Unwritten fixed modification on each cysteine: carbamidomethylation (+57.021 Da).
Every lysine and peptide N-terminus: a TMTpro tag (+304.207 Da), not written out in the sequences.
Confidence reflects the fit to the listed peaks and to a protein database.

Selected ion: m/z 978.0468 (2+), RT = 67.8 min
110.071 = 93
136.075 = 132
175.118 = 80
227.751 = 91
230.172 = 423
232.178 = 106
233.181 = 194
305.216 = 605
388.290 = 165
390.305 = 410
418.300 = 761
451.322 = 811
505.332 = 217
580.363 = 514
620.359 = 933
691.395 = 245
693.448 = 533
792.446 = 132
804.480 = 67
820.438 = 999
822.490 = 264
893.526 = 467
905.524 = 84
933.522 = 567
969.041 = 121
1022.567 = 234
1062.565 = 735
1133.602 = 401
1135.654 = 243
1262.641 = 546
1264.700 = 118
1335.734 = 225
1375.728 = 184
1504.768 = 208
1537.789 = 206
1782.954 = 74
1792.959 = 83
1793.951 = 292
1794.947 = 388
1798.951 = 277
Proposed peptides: {"ISDAELEAELEK": "99%"}
Precursor mass error: +1.8 ppm | Explained intensity: 82% | Cleavages seen: 11 of 11 | From protein: Charged multivesicular body protein 7 (CHMP7, Q8WUX9) | Precursor neutral mass: 1954.079 Da | Order not shown by the fragments: none
Annotation: 451.322 y1; 580.363 y2; 693.448 y3; 822.490 y4; 893.526 y5; 1022.567 y6; 1135.654 y7; 1264.700 y8; 1335.734 y9; 1537.789 y11; 418.300 b1; 505.332 b2; 620.359 b3; 691.395 b4; 820.438 b5; 933.522 b6; 1062.565 b7; 1133.602 b8; 1262.641 b9; 1375.728 b10; 1504.768 b11; 804.480 y4-H2O; 390.305 a1; 792.446 a5; 905.524 a6; 969.041 precursor-H2O++; 305.216 intact tag

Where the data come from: Sample origin: Homo sapiens. The sample: material: cells. The digesting enzyme was trypsin. Fragmented by HCD.